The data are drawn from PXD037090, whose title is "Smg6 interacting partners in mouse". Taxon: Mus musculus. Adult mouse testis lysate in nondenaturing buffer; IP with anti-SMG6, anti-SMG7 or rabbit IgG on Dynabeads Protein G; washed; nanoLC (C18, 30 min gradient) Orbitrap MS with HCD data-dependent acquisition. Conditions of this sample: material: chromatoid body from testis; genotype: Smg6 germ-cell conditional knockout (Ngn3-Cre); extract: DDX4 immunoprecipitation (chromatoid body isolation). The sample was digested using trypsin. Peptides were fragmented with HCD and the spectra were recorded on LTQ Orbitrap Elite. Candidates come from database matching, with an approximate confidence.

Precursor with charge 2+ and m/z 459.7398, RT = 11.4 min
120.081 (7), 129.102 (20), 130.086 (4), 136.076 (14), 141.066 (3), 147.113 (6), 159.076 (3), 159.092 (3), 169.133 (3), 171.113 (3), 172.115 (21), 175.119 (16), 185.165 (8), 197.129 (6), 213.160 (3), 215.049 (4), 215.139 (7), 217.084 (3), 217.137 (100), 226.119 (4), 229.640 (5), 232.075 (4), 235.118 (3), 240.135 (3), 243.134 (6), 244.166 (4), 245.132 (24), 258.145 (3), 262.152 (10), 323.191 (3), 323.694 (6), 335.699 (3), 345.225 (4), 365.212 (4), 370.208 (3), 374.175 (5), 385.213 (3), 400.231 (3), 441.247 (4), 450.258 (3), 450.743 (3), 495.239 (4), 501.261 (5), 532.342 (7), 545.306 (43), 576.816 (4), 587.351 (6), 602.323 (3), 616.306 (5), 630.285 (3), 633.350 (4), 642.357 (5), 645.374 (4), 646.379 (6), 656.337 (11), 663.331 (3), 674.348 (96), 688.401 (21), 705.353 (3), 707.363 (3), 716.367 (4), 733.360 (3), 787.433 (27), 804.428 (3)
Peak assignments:
m/z 175.119: y(1)
m/z 262.152: y(2)
m/z 229.640: y(4)++
m/z 545.306: y(5)
m/z 674.348: y(6)
m/z 787.433: y(7)
m/z 245.132: b(2)
m/z 374.175: b(3)
m/z 441.247: y(4)-NH3
m/z 656.337: y(6)-H2O
m/z 385.213: y(7)-H2O++
m/z 217.137: a(2)
m/z 169.133: int PV-CO
m/z 197.129: int PV
m/z 215.139: int LE-CO
m/z 217.084: int ES
m/z 243.134: int LE
Leading candidate: MLESPVSR
Match probability: 99%
Chemical formula: C38H67N11O13S
Bond coverage: 6 of 7
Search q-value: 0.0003